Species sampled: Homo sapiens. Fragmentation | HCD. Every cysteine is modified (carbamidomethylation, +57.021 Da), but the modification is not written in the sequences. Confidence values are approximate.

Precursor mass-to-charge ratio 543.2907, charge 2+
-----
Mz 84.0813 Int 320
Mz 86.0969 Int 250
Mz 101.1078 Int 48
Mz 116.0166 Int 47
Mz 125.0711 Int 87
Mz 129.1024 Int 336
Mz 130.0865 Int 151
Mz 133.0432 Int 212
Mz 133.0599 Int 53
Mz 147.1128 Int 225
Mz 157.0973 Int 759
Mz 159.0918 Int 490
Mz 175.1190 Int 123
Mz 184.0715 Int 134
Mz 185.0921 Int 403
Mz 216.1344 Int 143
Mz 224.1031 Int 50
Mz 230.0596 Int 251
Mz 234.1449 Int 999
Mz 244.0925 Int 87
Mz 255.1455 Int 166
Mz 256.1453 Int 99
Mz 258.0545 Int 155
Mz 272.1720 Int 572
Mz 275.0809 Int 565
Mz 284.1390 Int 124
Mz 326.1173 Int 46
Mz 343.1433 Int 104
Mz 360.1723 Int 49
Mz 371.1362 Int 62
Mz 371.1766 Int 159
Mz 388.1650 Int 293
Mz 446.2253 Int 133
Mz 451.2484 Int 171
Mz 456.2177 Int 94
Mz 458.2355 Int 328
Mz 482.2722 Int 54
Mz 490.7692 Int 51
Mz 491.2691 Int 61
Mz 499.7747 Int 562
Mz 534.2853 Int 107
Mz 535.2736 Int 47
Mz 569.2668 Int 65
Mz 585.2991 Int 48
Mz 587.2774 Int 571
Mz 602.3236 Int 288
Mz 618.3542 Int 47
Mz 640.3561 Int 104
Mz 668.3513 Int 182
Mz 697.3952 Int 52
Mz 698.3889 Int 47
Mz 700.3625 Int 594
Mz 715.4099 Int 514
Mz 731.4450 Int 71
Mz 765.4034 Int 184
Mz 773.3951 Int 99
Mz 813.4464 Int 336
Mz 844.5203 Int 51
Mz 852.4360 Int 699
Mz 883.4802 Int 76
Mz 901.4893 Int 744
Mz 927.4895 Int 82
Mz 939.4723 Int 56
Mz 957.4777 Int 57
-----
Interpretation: SPWIRPDSK [99%]
Formula: C49H76N14O14; Calculated monoisotopic mass: 1084.5665 Da; Matched intensity: 59%; Bonds covered: 7 of 8; Protein match: Protein arginine N-methyltransferase 5 (PRMT5, O14744); Organism: Homo sapiens; Order taken from the database: P6-D7
Peak identities:
-----
Mz 84.0813 Int 320 = immonium K-NH3
Mz 86.0969 Int 250 = immonium L/I
Mz 101.1078 Int 48 = immonium K
Mz 116.0166 Int 47 = ?
Mz 125.0711 Int 87 = ?
Mz 129.1024 Int 336 = y1-H2O
Mz 130.0865 Int 151 = y1-NH3
Mz 133.0432 Int 212 = ?
Mz 133.0599 Int 53 = ?
Mz 147.1128 Int 225 = y1
Mz 157.0973 Int 759 = a2
Mz 159.0918 Int 490 = immonium W
Mz 175.1190 Int 123 = ?
Mz 184.0715 Int 134 = ?
Mz 185.0921 Int 403 = b2
Mz 216.1344 Int 143 = y2-H2O
Mz 224.1031 Int 50 = ?
Mz 230.0596 Int 251 = ?
Mz 234.1449 Int 999 = y2
Mz 244.0925 Int 87 = ?
Mz 255.1455 Int 166 = ?
Mz 256.1453 Int 99 = internal-PW-CO
Mz 258.0545 Int 155 = ?
Mz 272.1720 Int 572 = ?
Mz 275.0809 Int 565 = ?
Mz 284.1390 Int 124 = internal-PW
Mz 326.1173 Int 46 = ?
Mz 343.1433 Int 104 = ?
Mz 360.1723 Int 49 = ?
Mz 371.1362 Int 62 = ?
Mz 371.1766 Int 159 = ?
Mz 388.1650 Int 293 = ?
Mz 446.2253 Int 133 = y4
Mz 451.2484 Int 171 = y7++
Mz 456.2177 Int 94 = internal-RPDS
Mz 458.2355 Int 328 = ?
Mz 482.2722 Int 54 = internal-IRPD
Mz 490.7692 Int 51 = y8-H2O++
Mz 491.2691 Int 61 = y8-H2O++ iso1
Mz 499.7747 Int 562 = y8++
Mz 534.2853 Int 107 = precursor-H2O++
Mz 535.2736 Int 47 = ?
Mz 569.2668 Int 65 = ?
Mz 585.2991 Int 48 = y5-NH3
Mz 587.2774 Int 571 = ?
Mz 602.3236 Int 288 = y5
Mz 618.3542 Int 47 = ?
Mz 640.3561 Int 104 = b5
Mz 668.3513 Int 182 = ?
Mz 697.3952 Int 52 = y6-H2O
Mz 698.3889 Int 47 = y6-NH3
Mz 700.3625 Int 594 = ?
Mz 715.4099 Int 514 = y6
Mz 731.4450 Int 71 = ?
Mz 765.4034 Int 184 = internal-PWIRPD
Mz 773.3951 Int 99 = ?
Mz 813.4464 Int 336 = ?
Mz 844.5203 Int 51 = ?
Mz 852.4360 Int 699 = b7
Mz 883.4802 Int 76 = y7-H2O
Mz 901.4893 Int 744 = y7
Mz 927.4895 Int 82 = ?
Mz 939.4723 Int 56 = b8
Mz 957.4777 Int 57 = ?
-----